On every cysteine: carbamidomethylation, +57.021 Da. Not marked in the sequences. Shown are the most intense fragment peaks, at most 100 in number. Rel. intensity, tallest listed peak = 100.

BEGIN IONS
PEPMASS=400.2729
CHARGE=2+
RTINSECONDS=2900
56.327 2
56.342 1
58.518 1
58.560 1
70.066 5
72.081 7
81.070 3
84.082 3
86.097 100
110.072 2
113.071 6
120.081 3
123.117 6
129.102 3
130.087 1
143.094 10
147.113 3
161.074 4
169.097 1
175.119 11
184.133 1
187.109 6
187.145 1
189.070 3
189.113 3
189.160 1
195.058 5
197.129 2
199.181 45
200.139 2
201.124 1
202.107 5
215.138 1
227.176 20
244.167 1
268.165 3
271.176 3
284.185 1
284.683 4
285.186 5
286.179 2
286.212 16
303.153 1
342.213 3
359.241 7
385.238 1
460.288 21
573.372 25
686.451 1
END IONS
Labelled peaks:
175.119	y1 +R
359.241	y3 +AI
460.288	y4 +T
573.372	y5 +I
686.451	y6 +L
227.176	b2 +LL
271.176	y2-NH3
342.213	y3-NH3
199.181	a2
187.145	internal IT-CO
197.129	internal IT-H2O
215.138	internal IT
268.165	internal ITA-H2O
286.179	internal ITA
86.097	imm(L/I)
Best hit: LLITAIR [99%]
Modifications: none; Matched intensity: 68%; Observed mass: 798.531 Da; Order not fixed by the main ion series: A5-I6

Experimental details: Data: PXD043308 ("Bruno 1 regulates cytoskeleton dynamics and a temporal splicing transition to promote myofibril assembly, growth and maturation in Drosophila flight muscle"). The sample was sourced from Drosophila melanogaster. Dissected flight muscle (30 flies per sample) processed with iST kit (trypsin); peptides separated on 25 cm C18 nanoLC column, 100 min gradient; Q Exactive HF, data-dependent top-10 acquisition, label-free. Recorded for this sample: material: flight muscle. Digest: trypsin. Instrument: Q Exactive HF; fragmentation: HCD.